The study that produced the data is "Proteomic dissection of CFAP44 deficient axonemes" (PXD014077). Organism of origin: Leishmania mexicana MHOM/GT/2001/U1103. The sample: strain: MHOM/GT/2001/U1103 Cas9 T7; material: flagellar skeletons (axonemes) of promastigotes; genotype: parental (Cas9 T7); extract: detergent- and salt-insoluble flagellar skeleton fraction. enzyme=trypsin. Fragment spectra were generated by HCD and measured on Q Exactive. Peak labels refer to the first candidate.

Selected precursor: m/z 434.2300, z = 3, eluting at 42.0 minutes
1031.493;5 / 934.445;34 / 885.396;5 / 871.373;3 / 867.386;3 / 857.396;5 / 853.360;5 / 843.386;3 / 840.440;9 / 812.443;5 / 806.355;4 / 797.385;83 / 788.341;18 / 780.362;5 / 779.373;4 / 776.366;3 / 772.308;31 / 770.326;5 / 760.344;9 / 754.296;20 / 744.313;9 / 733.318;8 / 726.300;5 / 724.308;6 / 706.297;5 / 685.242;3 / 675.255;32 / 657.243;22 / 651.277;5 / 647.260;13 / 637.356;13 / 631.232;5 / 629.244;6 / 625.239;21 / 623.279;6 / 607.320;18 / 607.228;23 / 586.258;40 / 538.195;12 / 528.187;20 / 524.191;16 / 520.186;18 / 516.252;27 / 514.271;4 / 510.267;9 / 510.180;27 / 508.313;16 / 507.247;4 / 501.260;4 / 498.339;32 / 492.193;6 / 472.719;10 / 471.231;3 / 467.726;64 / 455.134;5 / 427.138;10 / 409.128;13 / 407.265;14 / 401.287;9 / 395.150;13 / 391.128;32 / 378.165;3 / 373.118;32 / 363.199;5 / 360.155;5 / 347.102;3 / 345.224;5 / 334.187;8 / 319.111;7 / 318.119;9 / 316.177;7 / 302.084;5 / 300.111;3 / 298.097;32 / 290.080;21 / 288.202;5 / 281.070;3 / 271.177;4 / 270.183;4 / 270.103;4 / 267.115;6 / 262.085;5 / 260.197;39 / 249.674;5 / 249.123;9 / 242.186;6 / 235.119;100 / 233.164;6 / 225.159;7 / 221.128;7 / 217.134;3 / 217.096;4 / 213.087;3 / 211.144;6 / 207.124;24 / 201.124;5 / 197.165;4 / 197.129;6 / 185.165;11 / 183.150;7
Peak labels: y2 (260.197); y3 (407.265); y4 (508.313); y5 (637.356); y6 (797.385); y7 (934.445); y7++ (467.726); y8 (1031.493); y8++ (516.252); b3 (270.183); y6-H2O (779.373); y6-NH3 (780.362); y8-H2O++ (507.247); a3 (242.186); internal-VPH (334.187); internal-ETF-H2O (360.155); internal-C(+57.02)ET-H2O (373.118); internal-ETF (378.165); internal-C(+57.02)ET (391.128); internal-PHC(+57.02) (395.150); internal-HC(+57.02)E-H2O (409.128); internal-HC(+57.02)E (427.138); internal-PHC(+57.02)E (524.191); internal-HC(+57.02)ET (528.187); internal-C(+57.02)ETF (538.195); internal-PHC(+57.02)ET (625.239); internal-PHC(+57.02)ETF (772.308)
Hits:
1. GLVPHC(+57.02)ETFLK [secure]
PTMs: carbamidomethylation on C6; Calculated monoisotopic mass: 1299.6645 Da; Source protein: Thioredoxin domain-containing protein (LMXM_36_3090, E9AT87); Position in protein: 634-644; Species: Leishmania mexicana; Residues the ladder does not order: G1-V3, L10-K11